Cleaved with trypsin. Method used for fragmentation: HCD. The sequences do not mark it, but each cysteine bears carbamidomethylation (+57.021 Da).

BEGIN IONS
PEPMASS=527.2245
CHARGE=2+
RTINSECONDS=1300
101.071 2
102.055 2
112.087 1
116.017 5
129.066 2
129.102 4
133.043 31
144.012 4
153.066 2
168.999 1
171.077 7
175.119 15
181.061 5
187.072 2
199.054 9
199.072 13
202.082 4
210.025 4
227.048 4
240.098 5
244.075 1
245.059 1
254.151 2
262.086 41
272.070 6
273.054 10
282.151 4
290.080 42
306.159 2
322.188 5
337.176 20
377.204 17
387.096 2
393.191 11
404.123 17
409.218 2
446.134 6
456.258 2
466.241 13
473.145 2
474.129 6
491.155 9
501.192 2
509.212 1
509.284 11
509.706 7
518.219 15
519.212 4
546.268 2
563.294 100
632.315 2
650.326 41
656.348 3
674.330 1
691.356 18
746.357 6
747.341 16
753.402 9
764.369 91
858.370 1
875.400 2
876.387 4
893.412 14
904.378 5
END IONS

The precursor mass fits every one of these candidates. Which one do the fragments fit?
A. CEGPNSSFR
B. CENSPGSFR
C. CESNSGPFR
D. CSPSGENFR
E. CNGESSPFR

Option B, CENSPGSFR. Matches (b and y ions) = 6 for A, 12 for B, 8 for C, 3 for D and 3 for E.

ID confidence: almost certain
Fragment matches: 175.12 -> y_1, 322.19 -> y_2, 409.22 -> y_3, 466.24 -> y_4, 563.29 -> y_5, 282.15 -> y_5(2+), 650.33 -> y_6, 764.37 -> y_7, 893.41 -> y_8, 290.08 -> b_2, 404.12 -> b_3, 491.16 -> b_4, 546.27 -> y_5-NH3, 632.32 -> y_6-H2O, 746.36 -> y_7-H2O, 747.34 -> y_7-NH3, 875.40 -> y_8-H2O, 876.39 -> y_8-NH3, 272.07 -> b_2-H2O, 387.10 -> b_3-NH3, 473.15 -> b_4-H2O, 474.13 -> b_4-NH3, 133.04 -> a_1, 262.09 -> a_2, 518.22 -> prec-H2O(2+), 202.08 -> int NS, 102.06 -> immonium E, 112.09 -> immonium R-NH3